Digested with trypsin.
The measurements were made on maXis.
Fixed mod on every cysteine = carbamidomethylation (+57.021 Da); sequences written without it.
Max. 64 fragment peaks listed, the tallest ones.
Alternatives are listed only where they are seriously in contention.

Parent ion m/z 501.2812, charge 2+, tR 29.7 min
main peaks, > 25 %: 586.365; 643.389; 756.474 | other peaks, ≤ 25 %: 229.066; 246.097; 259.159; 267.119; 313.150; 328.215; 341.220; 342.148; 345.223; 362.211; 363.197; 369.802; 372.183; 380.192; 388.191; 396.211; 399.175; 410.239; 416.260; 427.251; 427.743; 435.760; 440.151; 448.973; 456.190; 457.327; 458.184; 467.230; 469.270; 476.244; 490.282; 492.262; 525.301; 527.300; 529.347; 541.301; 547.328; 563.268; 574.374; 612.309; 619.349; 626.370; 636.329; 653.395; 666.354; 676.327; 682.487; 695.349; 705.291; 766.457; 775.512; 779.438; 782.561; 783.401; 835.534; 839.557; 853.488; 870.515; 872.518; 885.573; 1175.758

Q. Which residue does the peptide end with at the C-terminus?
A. Residue: arginine (R).

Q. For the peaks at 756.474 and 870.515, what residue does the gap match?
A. The separation is 114.041, consistent with asparagine (N) at residue mass 114.043.

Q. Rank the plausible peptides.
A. MNLGGLAVAR
P(correct): 0.99

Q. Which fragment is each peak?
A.
- 345.223: y3
- 416.260: y4
- 529.347: y5
- 586.365: y6
- 643.389: y7
- 756.474: y8
- 870.515: y9
- 435.760: y9(2+)
- 626.370: y7-17
- 853.488: y9-17
- 427.251: y9-17(2+)
- 229.066: b2-17
- 342.148: b3-17
- 399.175: b4-17
- 456.190: b5-17
- 341.220: internal-LGGL

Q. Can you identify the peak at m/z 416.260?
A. That peak, m/z 416.260, is y4: the last 4 residues (AVAR), charge 1+.

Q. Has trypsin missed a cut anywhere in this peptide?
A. Zero.